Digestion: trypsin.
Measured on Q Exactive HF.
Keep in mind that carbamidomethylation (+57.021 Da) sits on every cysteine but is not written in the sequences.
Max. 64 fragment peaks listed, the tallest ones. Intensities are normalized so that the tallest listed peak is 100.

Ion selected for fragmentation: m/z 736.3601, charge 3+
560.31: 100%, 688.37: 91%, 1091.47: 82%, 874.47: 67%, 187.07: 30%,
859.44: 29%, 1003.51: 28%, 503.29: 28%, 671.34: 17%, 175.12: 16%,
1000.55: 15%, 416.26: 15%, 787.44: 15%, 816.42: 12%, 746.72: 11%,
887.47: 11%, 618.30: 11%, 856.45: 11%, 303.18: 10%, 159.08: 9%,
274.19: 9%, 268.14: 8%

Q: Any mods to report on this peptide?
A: No, none.

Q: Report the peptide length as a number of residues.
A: Number of residues: 21.

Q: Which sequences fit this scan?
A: DAAGRFPSSSDLESVQGSIQR
Confidence: secure, 99%

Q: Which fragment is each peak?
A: y5 at 560.31, y6 at 688.37, b11 at 1091.47, y8 at 874.47, b2 at 187.07, y9 at 1003.51, y4 at 503.29, y6-NH3 at 671.34, y1 at 175.12, y3 at 416.26, y7 at 787.44, b6 at 618.30, y8-H2O at 856.45, y2 at 303.18, a2 at 159.08

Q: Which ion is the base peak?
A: It is y5 at m/z 560.31: the last 5 residues (GSIQR), charge 1+.

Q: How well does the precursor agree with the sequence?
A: Using the theoretical m/z of 736.3611, one obtains an error of -1.3 ppm.